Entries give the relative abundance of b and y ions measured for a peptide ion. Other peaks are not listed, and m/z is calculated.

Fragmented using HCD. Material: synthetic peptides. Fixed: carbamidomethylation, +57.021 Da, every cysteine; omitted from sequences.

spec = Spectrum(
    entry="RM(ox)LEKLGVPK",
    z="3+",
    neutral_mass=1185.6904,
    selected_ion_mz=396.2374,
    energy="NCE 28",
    mz=[147.113, 244.166, 257.173, 304.144, 321.221, 337.686, 343.234, 394.228, 400.255, 417.228, 422.739, 472.273, 513.340, 520.800, 546.270, 641.434, 674.365, 770.477, 787.449, 844.471, 943.539],
    y=[174, 999, 87, 87, 54, 22, 33, 130, 423, 185, 119, 174, 293, 43, 423, 76, 217, 22, 33, 22, 22],
    annotation=["y1", "y2", "y5++", "b2", "y6++", "b5++", "y3", "b6++", "y4", "b3", "b7++", "b8++", "y5", "b9++", "b4", "y6", "b5", "y7", "b6", "b7", "b8"]
)

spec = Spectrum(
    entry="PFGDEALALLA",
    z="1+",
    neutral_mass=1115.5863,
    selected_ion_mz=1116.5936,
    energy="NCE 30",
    mz=[245.128, 302.150, 417.177, 546.219, 617.257, 730.341, 801.378, 914.462, 1027.546],
    y=[90, 110, 999, 410, 609, 500, 869, 350, 60],
    annotation=["b2", "b3", "b4", "b5", "b6", "b7", "b8", "b9", "b10"]
)

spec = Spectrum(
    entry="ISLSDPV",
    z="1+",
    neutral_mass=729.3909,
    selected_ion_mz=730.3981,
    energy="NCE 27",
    mz=[201.123, 215.139, 314.207, 330.166, 401.239, 417.198, 516.266, 530.282, 613.319, 617.314],
    y=[50, 619, 40, 190, 70, 80, 999, 60, 80, 30],
    annotation=["b2", "y2", "b3", "y3", "b4", "y4", "b5", "y5", "b6", "y6"]
)